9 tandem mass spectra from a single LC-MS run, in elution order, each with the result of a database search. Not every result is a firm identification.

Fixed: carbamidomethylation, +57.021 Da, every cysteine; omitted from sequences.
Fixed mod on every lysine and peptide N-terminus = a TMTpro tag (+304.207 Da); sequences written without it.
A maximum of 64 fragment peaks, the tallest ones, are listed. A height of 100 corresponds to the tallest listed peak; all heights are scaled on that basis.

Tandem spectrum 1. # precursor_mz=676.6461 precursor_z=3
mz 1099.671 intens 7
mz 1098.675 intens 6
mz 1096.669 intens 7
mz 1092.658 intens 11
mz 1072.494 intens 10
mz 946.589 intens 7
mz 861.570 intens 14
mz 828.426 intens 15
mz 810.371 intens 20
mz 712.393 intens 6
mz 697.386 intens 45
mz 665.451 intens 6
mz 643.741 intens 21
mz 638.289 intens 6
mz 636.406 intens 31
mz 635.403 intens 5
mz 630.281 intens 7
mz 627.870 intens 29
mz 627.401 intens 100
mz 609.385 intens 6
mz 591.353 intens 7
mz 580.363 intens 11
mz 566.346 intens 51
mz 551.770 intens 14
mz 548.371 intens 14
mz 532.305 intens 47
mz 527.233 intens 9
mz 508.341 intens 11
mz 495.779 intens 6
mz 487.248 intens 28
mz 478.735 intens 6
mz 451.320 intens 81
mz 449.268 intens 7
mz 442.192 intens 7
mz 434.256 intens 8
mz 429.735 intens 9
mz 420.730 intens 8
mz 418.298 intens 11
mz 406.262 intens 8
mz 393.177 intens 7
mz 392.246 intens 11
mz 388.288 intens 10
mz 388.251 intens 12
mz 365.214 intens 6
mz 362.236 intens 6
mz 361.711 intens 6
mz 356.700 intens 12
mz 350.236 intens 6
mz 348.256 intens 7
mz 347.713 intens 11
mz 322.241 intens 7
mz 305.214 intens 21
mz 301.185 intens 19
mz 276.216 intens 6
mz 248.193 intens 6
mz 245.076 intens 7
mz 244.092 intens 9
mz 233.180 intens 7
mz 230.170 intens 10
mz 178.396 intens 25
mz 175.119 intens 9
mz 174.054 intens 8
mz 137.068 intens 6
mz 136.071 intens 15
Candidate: SGT[Phospho]PTQDEMMDK - very high, 99%
Molecular formula: C68[13C]14H137N16[15N]4O32PS2; Precursor mass error: -3.6 ppm; Share of listed intensity explained: 34%; Precursor neutral mass: 2026.916 Da
Interpreted peaks: whole tag (305.214) | b1 (392.246) | PTQD internal (442.192) | b2 (449.268) | y1 (451.320) | b3-H3PO4 (532.305) | y2 (566.346) | b3 (630.281) | y3 (697.386) | b5-H2O (810.371) | y4 (828.426) | y6 (1072.494)

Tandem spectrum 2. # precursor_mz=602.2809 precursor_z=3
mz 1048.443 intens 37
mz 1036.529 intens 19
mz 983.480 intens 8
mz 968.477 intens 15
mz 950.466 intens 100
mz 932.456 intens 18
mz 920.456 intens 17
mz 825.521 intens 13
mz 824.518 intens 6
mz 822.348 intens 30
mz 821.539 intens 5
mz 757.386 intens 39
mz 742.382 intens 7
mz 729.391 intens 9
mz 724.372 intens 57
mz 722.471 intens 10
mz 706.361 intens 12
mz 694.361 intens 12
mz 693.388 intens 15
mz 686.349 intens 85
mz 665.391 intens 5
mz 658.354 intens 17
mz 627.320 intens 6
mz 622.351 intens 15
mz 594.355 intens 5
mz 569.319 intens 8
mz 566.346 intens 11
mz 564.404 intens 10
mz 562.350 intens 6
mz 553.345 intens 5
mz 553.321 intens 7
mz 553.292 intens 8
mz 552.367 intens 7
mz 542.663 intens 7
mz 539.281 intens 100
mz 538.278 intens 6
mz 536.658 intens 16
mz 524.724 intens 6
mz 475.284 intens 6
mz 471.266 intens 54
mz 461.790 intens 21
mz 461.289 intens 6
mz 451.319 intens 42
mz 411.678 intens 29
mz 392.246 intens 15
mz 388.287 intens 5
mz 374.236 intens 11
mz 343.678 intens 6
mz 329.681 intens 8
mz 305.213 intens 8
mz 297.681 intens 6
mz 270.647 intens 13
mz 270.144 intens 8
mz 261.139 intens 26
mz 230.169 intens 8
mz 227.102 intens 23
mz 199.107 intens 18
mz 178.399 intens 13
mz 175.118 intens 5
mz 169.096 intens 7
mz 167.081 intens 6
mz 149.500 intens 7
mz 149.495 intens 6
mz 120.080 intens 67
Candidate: SM[Oxidation]FAPEPSS[Phospho]PGAAR - high, 95%
Molecular formula: C68[13C]7H119N18[15N]2O27PS; Precursor mass error: +1.2 ppm; Share of listed intensity explained: 65%; Precursor neutral mass: 1803.821 Da; Specificity: one end was not made by the enzyme
Interpreted peaks: immonium F (120.080) | AP internal (169.096) | y1 (175.118) | PE-CO internal (199.107) | PE internal (227.102) | y6-H3PO4^2 (270.647) | whole tag (305.213) | b1 (392.246) | y8^2 (411.678) | y5 (471.266) | b2-CH4SO (475.284) | y10^2 (524.724) | b2 (539.281) | b3-CH4SO (622.351) | y7-H3PO4 (627.320) | a3 (658.354) | b3 (686.349) | b4-CH4SO (693.388) | y8-H3PO4 (724.372) | a4 (729.391) | b4 (757.386) | y8 (822.348) | y10-H3PO4 (950.466) | b6 (983.480) | y10 (1048.443)

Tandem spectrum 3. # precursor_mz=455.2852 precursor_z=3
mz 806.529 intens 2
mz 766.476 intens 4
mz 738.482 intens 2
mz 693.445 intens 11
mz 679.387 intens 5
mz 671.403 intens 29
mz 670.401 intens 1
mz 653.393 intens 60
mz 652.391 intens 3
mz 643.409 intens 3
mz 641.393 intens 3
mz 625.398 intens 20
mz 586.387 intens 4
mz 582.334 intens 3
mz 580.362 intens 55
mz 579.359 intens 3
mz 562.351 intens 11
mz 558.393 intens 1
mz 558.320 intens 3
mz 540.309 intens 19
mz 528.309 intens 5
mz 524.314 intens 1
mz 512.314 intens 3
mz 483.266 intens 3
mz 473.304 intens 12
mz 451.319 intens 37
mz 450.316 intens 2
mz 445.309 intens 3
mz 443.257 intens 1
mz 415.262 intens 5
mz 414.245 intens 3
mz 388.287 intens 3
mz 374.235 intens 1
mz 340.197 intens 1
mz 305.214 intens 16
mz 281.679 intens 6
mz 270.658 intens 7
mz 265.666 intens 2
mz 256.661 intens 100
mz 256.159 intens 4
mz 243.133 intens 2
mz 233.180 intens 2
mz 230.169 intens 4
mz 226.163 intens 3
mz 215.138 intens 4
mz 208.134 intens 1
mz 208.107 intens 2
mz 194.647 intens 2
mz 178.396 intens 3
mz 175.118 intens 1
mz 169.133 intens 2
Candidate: S[Dehydrated]SPLIEK - moderate, 65%; SS[Dehydrated]PLIEK - very low, 25%
Precursor neutral mass: 1362.834 Da
Interpreted peaks, assuming the first: IE-CO internal (215.138) | y1^2 (226.163) | IE internal (243.133) | y2-H2O^2 (281.679) | whole tag (305.214) | b1 (374.235) | b2-H2O (443.257) | y1 (451.319) | b3-H2O (540.309) | b3 (558.320) | y2-H2O (562.351) | y2 (580.362) | a4 (643.409) | b4-H2O (653.393) | b4 (671.403) | y3 (693.445) | b5-H2O (766.476) | y4 (806.529)

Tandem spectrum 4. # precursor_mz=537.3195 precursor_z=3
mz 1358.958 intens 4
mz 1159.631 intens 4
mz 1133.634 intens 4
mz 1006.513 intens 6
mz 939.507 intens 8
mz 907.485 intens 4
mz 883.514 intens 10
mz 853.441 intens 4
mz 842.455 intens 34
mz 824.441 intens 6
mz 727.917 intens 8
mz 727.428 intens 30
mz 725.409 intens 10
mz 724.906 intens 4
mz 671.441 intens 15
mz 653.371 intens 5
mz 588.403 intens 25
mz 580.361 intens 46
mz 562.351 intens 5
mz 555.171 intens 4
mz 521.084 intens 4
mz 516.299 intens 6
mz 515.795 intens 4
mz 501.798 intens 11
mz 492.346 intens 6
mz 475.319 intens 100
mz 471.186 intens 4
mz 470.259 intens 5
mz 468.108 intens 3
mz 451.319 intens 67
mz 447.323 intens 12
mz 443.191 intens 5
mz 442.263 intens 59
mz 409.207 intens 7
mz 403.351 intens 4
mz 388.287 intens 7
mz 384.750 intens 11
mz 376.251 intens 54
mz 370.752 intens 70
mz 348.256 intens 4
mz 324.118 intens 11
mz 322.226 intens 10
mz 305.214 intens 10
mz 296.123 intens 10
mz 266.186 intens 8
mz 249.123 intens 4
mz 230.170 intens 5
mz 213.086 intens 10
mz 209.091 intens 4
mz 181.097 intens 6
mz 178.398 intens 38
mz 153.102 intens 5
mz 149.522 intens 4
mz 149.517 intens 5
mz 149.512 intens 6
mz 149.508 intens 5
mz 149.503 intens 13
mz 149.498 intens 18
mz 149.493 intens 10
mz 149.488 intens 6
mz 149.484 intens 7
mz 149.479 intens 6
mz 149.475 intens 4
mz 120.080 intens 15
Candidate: AVIT[Dehydrated]PDFEK - high, 90%
Molecular formula: C63[13C]14H122N12[15N]4O20; Precursor mass error: -0.4 ppm; Share of listed intensity explained: 55%; Precursor neutral mass: 1608.937 Da
Interpreted peaks: immonium F (120.080) | T[Dehydrated]P-CO internal (153.102) | T[Dehydrated]P internal (181.097) | PD internal (213.086) | T[Dehydrated]PD internal (296.123) | whole tag (305.214) | a1 (348.256) | b1 (376.251) | IT[Dehydrated]PD internal (409.207) | T[Dehydrated]PDF internal (443.191) | a2 (447.323) | y1 (451.319) | y5^2 (470.259) | b2 (475.319) | y2-H2O (562.351) | y2 (580.361) | b3 (588.403) | b4 (671.441) | y3 (727.428) | y4-H2O (824.441) | y4 (842.455) | b6 (883.514) | y5 (939.507) | b8 (1159.631)

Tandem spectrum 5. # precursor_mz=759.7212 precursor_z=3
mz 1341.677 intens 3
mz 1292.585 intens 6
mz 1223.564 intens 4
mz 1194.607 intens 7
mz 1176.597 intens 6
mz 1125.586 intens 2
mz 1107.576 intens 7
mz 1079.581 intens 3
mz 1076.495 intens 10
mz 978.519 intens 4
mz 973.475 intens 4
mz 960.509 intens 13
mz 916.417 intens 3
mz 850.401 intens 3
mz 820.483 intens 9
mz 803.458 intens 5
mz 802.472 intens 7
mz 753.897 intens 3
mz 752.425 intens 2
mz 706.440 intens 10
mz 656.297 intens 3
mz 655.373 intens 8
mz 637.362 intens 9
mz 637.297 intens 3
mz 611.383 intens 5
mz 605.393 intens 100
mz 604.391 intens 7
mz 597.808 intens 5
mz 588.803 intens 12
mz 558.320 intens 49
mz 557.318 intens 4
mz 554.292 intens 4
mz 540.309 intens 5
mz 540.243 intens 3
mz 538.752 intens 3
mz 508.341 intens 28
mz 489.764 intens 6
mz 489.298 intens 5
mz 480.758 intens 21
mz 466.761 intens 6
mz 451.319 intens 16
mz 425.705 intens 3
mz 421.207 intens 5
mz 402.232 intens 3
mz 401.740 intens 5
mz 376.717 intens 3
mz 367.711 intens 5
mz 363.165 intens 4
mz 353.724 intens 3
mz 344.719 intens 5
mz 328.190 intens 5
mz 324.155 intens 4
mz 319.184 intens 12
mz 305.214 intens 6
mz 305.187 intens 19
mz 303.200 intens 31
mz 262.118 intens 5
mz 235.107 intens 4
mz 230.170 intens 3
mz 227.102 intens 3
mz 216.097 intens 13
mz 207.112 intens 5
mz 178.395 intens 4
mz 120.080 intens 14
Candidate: PSS[Phospho]PPPEFSFNTPGK - very high, 98%
Molecular formula: C89[13C]14H156N19[15N]4O32P; Precursor mass error: +1.9 ppm; Share of listed intensity explained: 66%; Precursor neutral mass: 2276.142 Da
Interpreted peaks: immonium F (120.080) | FS-CO internal (207.112) | NT internal (216.097) | PE internal (227.102) | FS internal (235.107) | FN internal (262.118) | y3^2 (303.200) | whole tag (305.214) | PPE internal (324.155) | y4-H2O^2 (344.719) | y4^2 (353.724) | FNT internal (363.165) | y5-H2O^2 (401.740) | y5-NH3^2 (402.232) | PPPE internal (421.207) | y1 (451.319) | b2 (489.298) | y2 (508.341) | b3-H3PO4 (558.320) | y3 (605.393) | b4-H3PO4 (655.373) | b3 (656.297) | y4 (706.440) | b5-H3PO4 (752.425) | y11-H2O^2 (753.897) | y5-H2O (802.472) | y5-NH3 (803.458) | y5 (820.483) | b5 (850.401) | b7-H3PO4 (978.519) | b7 (1076.495) | b8-H3PO4 (1125.586) | b8 (1223.564) | b9-H2O (1292.585)

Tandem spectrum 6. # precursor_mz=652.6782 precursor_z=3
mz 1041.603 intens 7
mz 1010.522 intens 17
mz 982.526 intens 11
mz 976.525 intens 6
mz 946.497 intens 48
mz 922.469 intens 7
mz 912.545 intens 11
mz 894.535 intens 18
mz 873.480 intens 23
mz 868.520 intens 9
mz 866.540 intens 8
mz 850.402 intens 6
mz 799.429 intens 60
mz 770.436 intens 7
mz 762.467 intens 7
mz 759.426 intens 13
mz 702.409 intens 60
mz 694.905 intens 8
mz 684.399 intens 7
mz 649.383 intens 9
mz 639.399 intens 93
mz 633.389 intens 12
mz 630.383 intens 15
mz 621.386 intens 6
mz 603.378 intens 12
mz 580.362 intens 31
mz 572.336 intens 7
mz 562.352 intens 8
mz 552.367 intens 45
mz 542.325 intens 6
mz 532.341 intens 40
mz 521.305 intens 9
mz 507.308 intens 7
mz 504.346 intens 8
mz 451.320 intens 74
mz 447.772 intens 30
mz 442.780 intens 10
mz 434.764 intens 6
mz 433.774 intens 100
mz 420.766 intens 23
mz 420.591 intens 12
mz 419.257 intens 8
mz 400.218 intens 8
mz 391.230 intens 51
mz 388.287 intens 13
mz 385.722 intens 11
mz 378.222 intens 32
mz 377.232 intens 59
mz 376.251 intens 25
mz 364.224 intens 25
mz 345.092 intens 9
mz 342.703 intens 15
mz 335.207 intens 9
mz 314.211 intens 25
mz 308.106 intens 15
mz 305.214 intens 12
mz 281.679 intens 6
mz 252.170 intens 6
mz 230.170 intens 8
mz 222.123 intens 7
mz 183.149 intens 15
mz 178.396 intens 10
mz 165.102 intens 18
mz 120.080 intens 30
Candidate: GGLTS[Phospho]PIFCSTK - very high, 99%
Molecular formula: C71[13C]14H141N16[15N]4O27PS; Precursor mass error: +2.2 ppm; Share of listed intensity explained: 41%; Precursor neutral mass: 1955.013 Da
Interpreted peaks: immonium F (120.080) | whole tag (305.214) | y4^2 (400.218) | b2 (419.257) | y1 (451.320) | a3 (504.346) | b3 (532.341) | y2 (552.367) | y3-H2O (621.386) | b4 (633.389) | y3 (639.399) | b5-H3PO4 (702.409) | y4 (799.429) | b7-H3PO4 (912.545) | y5 (946.497) | a7 (982.526) | b7 (1010.522)

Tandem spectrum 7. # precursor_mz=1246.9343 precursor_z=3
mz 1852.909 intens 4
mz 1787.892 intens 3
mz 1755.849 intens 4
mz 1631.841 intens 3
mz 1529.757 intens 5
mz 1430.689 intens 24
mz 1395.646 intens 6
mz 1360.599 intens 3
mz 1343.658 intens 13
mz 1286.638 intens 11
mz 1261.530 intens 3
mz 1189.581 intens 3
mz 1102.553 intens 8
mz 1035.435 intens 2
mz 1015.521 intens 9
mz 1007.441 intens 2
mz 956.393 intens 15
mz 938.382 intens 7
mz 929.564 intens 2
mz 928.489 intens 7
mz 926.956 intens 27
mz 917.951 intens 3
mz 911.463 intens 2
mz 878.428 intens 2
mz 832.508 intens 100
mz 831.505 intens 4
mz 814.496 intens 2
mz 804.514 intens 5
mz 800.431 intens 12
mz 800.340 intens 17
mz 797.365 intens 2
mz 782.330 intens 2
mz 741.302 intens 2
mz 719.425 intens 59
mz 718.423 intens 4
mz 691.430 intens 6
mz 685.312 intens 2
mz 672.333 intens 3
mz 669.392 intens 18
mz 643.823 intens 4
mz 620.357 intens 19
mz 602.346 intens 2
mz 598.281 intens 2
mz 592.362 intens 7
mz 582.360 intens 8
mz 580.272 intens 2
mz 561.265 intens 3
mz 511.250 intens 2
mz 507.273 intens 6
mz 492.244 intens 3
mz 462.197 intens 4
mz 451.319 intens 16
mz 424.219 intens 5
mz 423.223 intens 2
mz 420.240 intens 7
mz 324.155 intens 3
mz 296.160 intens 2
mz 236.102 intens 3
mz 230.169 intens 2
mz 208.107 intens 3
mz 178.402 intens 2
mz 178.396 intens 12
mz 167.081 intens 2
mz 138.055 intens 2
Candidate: DSLVLPPTQSSSDSS[Phospho]PPEVSGPSSSQMSMK as its M+1 isotope - moderate, 70%; DSLVLPPTQSSSDS[Phospho]SPPEVSGPSSSQMSMK as its M+1 isotope - very low, 20%
Precursor neutral mass: 3737.781 Da (M+1 peak)
Interpreted peaks, assuming the first: PPT internal (296.160) | PPE internal (324.155) | b1 (420.240) | PPEV internal (423.223) | PPTQ internal (424.219) | y1 (451.319) | b2 (507.273) | PPTQS internal (511.250) | y2 (582.360) | a3 (592.362) | PPTQSS internal (598.281) | b3-H2O (602.346) | b3 (620.357) | y9^2 (643.823) | y3 (669.392) | y10^2 (672.333) | a4 (691.430) | b4 (719.425) | y4 (800.431) | a5 (804.514) | b5-H2O (814.496) | b5 (832.508) | y14^2 (878.428) | y5-NH3 (911.463) | y15-H2O^2 (917.951) | y15^2 (926.956) | y5 (928.489) | b6 (929.564) | y6 (1015.521) | y7 (1102.553) | y8 (1189.581) | y9 (1286.638) | y10 (1343.658) | y11 (1430.689) | y12 (1529.757) | b13 (1631.841) | y14 (1755.849) | b15-H3PO4 (1787.892) | y15 (1852.909)

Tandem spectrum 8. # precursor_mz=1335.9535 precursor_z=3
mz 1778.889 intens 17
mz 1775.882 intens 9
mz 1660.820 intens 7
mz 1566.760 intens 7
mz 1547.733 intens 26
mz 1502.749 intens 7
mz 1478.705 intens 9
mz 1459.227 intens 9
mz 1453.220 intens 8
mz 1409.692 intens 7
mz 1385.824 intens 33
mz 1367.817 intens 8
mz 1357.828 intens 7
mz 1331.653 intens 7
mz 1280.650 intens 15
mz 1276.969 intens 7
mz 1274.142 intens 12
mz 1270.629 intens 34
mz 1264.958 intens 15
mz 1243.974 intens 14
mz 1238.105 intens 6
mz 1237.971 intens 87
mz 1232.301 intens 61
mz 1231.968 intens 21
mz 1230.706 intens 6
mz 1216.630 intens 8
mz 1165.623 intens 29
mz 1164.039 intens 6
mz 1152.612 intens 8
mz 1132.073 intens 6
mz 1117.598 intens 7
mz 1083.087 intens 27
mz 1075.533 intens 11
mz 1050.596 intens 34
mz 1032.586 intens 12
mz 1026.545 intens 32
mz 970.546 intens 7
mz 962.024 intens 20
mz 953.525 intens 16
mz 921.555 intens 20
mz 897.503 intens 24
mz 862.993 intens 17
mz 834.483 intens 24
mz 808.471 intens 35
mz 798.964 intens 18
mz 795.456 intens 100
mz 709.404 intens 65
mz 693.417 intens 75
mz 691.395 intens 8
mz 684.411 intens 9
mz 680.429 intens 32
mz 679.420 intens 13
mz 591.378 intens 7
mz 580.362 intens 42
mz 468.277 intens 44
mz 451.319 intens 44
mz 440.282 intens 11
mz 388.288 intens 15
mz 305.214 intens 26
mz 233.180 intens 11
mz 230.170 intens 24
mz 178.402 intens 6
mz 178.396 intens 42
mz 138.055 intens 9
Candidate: YLVDGTKPNAGS[Phospho]EEIS[Phospho]S[Phospho]EDDELVEEK - very high, 99%
Molecular formula: C144[13C]21H267N32[15N]6O69P3; Precursor mass error: +2.4 ppm; Share of listed intensity explained: 63%; Precursor neutral mass: 4004.839 Da
Interpreted peaks: whole tag (305.214) | a1 (440.282) | y1 (451.319) | b1 (468.277) | y2 (580.362) | GTK internal (591.378) | b3 (680.429) | b7-H2O^2 (684.411) | y3-H2O (691.395) | b7^2 (693.417) | y3 (709.404) | b4 (795.456) | b9^2 (798.964) | y4 (808.471) | b10^2 (834.483) | b11^2 (862.993) | b12-H3PO4^2 (897.503) | y5 (921.555) | b6 (953.525) | b13-H3PO4^2 (962.024) | b14-H3PO4^2 (1026.545) | y6-H2O (1032.586) | y6 (1050.596) | b14^2 (1075.533) | b15-H3PO4^2 (1083.087) | b15^2 (1132.073) | y7 (1165.623) | y8 (1280.650) | a7 (1357.828) | b7-H2O (1367.817) | b7 (1385.824) | y9 (1409.692) | y10-H3PO4 (1478.705)

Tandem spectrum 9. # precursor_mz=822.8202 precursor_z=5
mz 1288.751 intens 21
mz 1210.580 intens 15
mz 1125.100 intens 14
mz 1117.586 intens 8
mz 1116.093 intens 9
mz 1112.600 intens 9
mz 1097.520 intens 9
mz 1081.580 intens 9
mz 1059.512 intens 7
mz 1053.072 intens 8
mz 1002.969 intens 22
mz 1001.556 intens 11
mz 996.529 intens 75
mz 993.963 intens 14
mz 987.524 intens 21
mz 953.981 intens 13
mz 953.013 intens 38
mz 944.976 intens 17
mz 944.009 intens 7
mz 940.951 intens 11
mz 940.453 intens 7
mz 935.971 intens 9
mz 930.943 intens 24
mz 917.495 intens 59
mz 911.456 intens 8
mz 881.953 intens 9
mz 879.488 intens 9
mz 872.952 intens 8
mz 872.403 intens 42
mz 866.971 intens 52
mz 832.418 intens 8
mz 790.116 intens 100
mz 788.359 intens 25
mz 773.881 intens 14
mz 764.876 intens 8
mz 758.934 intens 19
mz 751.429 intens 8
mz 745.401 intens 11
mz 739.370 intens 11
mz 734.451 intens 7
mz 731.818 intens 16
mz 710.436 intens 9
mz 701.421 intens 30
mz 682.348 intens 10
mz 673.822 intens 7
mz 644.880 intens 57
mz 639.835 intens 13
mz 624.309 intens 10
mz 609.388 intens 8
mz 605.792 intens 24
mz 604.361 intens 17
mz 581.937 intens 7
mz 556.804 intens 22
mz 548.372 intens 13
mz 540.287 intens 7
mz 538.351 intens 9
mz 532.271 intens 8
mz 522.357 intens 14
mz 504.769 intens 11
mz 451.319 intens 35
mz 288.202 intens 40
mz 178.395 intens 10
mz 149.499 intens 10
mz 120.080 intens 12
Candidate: EVS[Phospho]SRPST[Phospho]PGLSVVSGISATSEDIPNKIEDLR as its M+1 isotope - very low, 30%; EVSS[Phospho]RPST[Phospho]PGLSVVSGISATSEDIPNKIEDLR as its M+1 isotope - very low, 25%; EVS[Phospho]SRPS[Phospho]TPGLSVVSGISATSEDIPNKIEDLR as its M+1 isotope - very low, 15%; EVS[Phospho]S[Phospho]RPSTPGLSVVSGISATSEDIPNKIEDLR as its M+1 isotope - very low, 10%; anything else - very low, 20%
Precursor neutral mass: 4109.065 Da (M+1 peak)
Interpreted peaks, assuming the first: y2 (288.202) | y4 (532.271) | b8-H3PO4^2 (605.792) | y8^2 (644.880) | y9^2 (701.421) | b10^2 (731.818) | b11-H3PO4^2 (739.370) | y10^2 (758.934) | b11^2 (788.359) | b13-H3PO4^2 (832.418) | y12^2 (866.971) | b13-H2O^2 (872.403) | b14-H3PO4^2 (881.953) | y13^2 (917.495) | b14^2 (930.943) | y14-H2O^2 (944.009) | y14^2 (953.013) | b16-H3PO4^2 (953.981) | y15-H2O^2 (987.524) | b16-H2O^2 (993.963) | y15^2 (996.529) | PNKIED internal (1001.556) | b16^2 (1002.969) | y16^2 (1053.072) | b17^2 (1059.512) | y17^2 (1081.580) | y18-H2O^2 (1116.093) | y18^2 (1125.100) | b8-H3PO4 (1210.580) | y8 (1288.751)

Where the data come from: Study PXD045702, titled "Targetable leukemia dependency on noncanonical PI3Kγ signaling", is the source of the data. Source organism: Homo sapiens. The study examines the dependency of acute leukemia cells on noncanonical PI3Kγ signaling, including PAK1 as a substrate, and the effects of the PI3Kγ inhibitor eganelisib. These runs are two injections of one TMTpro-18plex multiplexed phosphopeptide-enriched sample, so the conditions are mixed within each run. Sample conditions: extract: phosphopeptide enrichment (Fe-NTA). Digested with trypsin. Fragmentation: HCD; instrument: Orbitrap Fusion Lumos.